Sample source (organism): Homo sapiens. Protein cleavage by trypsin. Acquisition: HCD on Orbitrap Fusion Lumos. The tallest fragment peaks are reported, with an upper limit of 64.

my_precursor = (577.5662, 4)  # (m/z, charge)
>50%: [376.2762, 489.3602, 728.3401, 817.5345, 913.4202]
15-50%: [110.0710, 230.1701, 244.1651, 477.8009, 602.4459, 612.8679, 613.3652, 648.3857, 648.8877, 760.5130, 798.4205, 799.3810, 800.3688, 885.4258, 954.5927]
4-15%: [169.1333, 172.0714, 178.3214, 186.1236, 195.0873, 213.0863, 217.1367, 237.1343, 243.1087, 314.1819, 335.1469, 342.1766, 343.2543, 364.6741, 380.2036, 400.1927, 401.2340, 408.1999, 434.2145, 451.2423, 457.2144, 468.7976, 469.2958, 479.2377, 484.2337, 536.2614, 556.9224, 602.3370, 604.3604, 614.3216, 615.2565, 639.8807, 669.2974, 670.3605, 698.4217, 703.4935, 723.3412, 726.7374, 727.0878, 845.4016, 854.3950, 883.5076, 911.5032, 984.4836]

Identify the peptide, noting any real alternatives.
IMRPDDANVAGNVHGGTILK(tmt) [secure]

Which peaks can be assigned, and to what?
  110.0710 immonium H
  172.0714 internal-GN
  195.0873 internal-HG
  213.0863 internal-PD
  217.1367 a_2
  230.1701 tag ion
  237.1343 internal-VH
  243.1087 internal-AGN
  342.1766 internal-NVAG
  364.6741 b_6 2+
  376.2762 y_1
  400.1927 b_7 2+
  401.2340 b_3
  408.1999 internal-GNVH
  457.2144 b_8 2+
  468.7976 y_7-H2O 2+
  477.8009 y_7 2+
  489.3602 y_2
  602.4459 y_3
  604.3604 y_10-NH3 2+
  612.8679 y_10 2+
  613.3652 y_10 2+ isotope
  648.3857 y_11 2+
  648.8877 y_11 2+ isotope
  703.4935 y_4
  728.3401 b_6
  760.5130 y_5
  799.3810 b_7
  817.5345 y_6
  885.4258 a_8
  913.4202 b_8
  954.5927 y_7

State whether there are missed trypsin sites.
The peptide contains none.

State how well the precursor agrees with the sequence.
With a calculated m/z of 577.5665, the error comes to -0.5 ppm.

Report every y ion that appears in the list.
y1, y2, y3, y4, y5, y6, y7, y10 and y11.